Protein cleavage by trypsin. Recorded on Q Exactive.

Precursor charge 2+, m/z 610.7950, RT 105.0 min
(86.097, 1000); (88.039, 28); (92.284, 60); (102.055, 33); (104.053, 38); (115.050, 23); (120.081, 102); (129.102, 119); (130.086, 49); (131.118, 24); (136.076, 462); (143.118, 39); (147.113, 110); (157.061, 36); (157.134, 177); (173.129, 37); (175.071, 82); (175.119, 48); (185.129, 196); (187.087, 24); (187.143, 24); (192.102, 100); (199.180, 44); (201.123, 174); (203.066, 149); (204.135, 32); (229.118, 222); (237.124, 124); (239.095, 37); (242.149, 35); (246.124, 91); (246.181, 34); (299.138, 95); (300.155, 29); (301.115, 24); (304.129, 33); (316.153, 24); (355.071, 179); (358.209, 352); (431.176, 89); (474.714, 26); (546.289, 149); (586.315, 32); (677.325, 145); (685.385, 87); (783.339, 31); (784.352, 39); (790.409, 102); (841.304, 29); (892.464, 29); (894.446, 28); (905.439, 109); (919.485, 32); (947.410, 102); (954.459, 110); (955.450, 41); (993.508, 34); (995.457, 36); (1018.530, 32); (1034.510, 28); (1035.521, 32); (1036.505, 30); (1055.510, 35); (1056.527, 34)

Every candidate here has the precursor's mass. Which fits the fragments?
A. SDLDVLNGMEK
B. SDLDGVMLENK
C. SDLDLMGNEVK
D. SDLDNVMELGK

Selected: C, SDLDLMGNEVK.

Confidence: almost certain
Labelled peaks: 86.097 immonium L/I, 88.039 immonium D, 102.055 immonium E, 104.053 immonium M, 129.102 y1-H2O, 130.086 y1-NH3, 147.113 y1, 175.071 a2, 203.066 b2, 246.181 y2, 301.115 internal-GNE, 316.153 b3, 431.176 b4, 546.289 y5, 677.325 y6, 790.409 y7, 905.439 y8, 1018.530 y9
Looks chimeric with: LADSFVEVPGGK (2+), giving 185.129 b2, 204.135 y2, 300.155 b3, 358.209 y4, 586.315 y6, 685.385 y7, 919.485 y9, 1034.510 y10